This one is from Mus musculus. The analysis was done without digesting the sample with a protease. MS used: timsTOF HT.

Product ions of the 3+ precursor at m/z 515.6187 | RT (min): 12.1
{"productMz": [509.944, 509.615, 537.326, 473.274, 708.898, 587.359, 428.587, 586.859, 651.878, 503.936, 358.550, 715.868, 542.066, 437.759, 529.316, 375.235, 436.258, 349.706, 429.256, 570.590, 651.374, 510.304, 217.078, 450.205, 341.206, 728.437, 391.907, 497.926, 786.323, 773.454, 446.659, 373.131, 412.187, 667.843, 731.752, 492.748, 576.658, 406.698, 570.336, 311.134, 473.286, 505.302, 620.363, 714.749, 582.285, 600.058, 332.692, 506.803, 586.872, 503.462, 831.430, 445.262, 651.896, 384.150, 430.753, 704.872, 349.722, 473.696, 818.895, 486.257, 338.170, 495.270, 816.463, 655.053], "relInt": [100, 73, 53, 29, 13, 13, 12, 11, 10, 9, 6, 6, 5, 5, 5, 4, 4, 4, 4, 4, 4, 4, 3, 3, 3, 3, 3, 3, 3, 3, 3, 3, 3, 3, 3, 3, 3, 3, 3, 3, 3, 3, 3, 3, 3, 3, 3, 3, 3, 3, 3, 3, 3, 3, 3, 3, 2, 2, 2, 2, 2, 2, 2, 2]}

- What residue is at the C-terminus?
  Arginine, written R.

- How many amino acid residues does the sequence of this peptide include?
  The peptide has 13 residues.

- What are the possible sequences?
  {"QDEVKAETIRSLR": "99%"}

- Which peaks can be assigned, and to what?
  b3	373.131
y3	375.235
y7++	437.759
y8++	473.274
precursor-H2O+++	509.615
precursor-NH3+++	509.944
y9++	537.326
b5-H2O	582.285
y10++	586.859
y10++ isotope	587.359
y11++	651.374
y12++	708.898
y6-NH3	728.437

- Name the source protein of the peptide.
  Synapsin-1 (Syn1, O88935), residues 685 to 697.